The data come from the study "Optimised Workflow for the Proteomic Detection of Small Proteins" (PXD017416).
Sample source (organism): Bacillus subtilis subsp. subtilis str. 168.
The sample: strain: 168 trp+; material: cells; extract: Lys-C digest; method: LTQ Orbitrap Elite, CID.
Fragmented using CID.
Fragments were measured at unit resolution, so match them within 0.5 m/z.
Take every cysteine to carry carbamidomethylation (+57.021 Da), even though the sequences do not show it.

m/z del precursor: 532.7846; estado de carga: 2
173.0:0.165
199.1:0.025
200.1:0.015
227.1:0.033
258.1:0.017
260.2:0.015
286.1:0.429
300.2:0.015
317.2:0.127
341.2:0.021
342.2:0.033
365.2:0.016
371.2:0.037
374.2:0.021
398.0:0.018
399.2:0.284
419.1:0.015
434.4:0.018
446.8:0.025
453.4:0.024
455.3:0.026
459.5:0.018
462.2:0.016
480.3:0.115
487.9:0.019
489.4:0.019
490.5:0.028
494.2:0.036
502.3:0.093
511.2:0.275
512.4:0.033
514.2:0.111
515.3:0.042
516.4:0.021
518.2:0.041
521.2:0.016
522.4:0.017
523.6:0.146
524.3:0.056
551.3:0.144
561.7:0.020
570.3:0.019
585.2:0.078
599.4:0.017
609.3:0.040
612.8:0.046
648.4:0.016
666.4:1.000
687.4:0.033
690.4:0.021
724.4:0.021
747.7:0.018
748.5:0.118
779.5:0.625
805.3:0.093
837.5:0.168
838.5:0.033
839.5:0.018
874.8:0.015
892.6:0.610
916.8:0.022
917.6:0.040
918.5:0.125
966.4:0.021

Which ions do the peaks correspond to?
b1 = 173.0, y2 = 260.2, b2 = 286.1, y3 = 317.2, a3 = 371.2, b3 = 399.2, y8++ = 446.8, y4 = 480.3, b4 = 514.2, b4 iso1 = 515.3, parent-H2O++ = 523.6, y5 = 551.3, b5 = 585.2, y6 = 666.4, b6 = 748.5, y7 = 779.5, b7 = 805.3, y8 = 892.6, b8 = 918.5

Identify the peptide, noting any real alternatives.
#1 [+43.0058]-ELLDAYGLK | fairly confident